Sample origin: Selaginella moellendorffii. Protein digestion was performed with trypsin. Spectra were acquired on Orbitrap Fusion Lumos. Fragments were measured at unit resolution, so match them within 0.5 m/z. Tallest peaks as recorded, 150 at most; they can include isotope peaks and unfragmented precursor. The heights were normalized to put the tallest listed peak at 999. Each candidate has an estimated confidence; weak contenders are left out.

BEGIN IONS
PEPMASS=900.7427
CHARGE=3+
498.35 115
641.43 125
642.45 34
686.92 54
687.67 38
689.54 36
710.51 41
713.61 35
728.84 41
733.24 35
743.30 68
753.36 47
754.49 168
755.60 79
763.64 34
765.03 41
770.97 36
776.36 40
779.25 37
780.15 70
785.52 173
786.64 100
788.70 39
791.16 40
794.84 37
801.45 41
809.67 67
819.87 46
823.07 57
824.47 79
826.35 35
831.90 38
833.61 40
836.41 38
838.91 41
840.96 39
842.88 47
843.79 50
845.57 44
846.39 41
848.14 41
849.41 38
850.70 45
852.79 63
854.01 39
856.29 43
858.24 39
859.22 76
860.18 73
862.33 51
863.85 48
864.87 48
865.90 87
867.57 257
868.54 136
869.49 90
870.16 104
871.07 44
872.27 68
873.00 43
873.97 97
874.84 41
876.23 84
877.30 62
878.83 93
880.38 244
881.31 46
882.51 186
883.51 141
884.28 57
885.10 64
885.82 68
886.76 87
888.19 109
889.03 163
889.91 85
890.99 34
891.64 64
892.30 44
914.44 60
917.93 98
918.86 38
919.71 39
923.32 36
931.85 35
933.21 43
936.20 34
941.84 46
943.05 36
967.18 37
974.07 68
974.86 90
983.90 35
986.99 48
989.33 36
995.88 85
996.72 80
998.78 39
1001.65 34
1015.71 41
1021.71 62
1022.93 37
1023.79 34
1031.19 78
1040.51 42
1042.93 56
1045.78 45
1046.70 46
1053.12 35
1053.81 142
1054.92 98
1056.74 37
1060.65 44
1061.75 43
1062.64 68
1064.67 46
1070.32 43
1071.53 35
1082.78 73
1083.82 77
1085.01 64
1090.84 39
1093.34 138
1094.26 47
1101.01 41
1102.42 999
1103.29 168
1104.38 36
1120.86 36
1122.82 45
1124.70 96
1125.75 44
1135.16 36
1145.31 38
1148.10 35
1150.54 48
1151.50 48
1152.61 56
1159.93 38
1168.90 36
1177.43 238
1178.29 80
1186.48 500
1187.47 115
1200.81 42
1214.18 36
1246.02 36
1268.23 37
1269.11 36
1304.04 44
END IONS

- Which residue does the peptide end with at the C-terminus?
  K, lysine.

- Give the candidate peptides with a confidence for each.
  TDIPAPDM[+15.9949]GTNAQTM[+15.9949]AWILDEYSK (prob. 0.99)

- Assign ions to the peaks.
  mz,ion
498.35,b5
641.43,y5
642.45,y5 13C
710.51,b7
754.49,y6
755.60,y6 13C
867.57,y7
868.54,y7 13C
1053.81,y18(2+)
1102.42,y19(2+)
1124.70,y9
1125.75,y9 13C
1186.48,y21(2+)

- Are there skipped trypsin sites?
  No site was missed.

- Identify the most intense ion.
  At m/z 1102.42 the ion is y19(2+), which denotes the last 19 residues (PDMGTNAQTMAWILDEYSK), charge 2+.

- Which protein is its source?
  Glutamate dehydrogenase (SELMODRAFT_272294, D8TB19), residues 136 to 159; the same sequence is also encoded elsewhere (other genes: 1).

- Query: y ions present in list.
  y5, y6, y7, y9, y18, y19 and y21.